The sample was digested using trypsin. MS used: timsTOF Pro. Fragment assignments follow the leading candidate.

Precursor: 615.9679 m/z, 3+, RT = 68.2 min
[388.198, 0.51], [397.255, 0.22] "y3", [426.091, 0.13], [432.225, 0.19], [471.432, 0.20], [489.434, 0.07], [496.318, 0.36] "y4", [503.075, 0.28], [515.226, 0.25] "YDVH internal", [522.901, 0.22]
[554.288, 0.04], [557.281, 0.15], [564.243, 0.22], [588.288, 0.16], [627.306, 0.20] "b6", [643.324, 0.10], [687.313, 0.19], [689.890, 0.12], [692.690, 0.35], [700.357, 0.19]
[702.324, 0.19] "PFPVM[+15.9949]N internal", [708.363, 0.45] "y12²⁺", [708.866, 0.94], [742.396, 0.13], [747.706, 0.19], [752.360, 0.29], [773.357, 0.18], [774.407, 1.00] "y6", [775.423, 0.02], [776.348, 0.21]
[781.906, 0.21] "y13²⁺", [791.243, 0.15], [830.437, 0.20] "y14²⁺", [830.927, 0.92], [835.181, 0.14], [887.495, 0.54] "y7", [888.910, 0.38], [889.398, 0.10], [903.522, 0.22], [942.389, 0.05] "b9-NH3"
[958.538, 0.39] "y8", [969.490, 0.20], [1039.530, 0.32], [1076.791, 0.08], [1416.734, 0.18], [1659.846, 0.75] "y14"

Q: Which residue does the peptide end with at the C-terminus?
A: Lysine, written K.

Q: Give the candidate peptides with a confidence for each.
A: ADPFPVM[+15.9949]NAIYDVHIK
Confidence: 0.90